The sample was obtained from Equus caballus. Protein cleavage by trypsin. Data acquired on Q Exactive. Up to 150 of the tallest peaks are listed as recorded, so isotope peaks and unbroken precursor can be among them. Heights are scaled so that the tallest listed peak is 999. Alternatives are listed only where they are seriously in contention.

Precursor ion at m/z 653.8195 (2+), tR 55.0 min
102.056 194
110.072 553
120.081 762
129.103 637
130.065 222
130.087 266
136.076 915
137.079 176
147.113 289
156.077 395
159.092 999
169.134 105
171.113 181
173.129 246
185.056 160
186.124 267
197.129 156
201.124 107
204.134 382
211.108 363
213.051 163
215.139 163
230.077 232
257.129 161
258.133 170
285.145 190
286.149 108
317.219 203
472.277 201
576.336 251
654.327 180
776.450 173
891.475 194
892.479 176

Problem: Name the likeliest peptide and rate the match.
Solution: DNWDSLGTTLGK
Probability: 0.99

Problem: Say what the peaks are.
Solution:
147.113,y1 +K
204.134,y2 +G
317.219,y3 +L
576.336,y6 +GTT
776.450,y8 +SL
891.475,y9 +D
230.077,b2 +DN
129.103,y1-H2O
130.087,y1-NH3
186.124,y2-H2O
213.051,b2-NH3
159.092,immonium W
892.479,y9 isotope